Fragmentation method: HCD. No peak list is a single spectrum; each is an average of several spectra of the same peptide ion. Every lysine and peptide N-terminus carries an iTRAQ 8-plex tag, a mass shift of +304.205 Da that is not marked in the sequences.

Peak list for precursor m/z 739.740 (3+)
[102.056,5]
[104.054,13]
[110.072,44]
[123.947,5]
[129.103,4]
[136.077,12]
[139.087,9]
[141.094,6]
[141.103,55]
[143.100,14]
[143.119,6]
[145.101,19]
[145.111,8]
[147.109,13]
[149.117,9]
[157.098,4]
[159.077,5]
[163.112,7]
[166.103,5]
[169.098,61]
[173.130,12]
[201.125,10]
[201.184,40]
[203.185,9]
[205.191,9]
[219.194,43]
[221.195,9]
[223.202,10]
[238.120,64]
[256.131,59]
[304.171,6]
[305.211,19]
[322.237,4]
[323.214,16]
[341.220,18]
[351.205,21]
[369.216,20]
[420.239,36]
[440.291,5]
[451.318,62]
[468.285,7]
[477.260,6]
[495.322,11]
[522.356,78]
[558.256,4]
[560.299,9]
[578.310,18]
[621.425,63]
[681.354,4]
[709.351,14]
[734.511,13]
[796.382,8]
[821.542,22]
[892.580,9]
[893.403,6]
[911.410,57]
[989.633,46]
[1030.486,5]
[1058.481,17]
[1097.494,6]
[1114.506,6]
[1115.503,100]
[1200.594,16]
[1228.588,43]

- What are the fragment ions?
  immonium M (104.054); PA-CO internal (141.103); GT internal (159.077); PA internal (169.098); SI-CO internal (173.130); SI internal (201.125); PAS-H2O internal (238.120); PAS internal (256.131); tag ion (305.211); IPAS internal (369.216); b1 (420.239); y1 (451.318); PASIV internal (468.285); b2 (477.260); y7++ (495.322); y2 (522.356); b3-H2O (560.299); b3 (578.310); y3 (621.425); a4 (681.354); b4 (709.351); y4 (734.511); b5 (796.382); y5 (821.542); y6 (892.580); b6-H2O (893.403); b6 (911.410); y7 (989.633); a7 (1030.486); b7 (1058.481); b8-H2O (1097.494); b8 (1115.503); a9 (1200.594); b9 (1228.588)

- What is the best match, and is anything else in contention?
  DGTMSDFGIPASIVAK (almost certain)

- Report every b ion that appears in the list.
  b1, b2, b3, b4, b5, b6, b7, b8 and b9.

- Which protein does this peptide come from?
  Inducible lysine decarboxylase (cadA, P0A9H3), residues 501 to 516.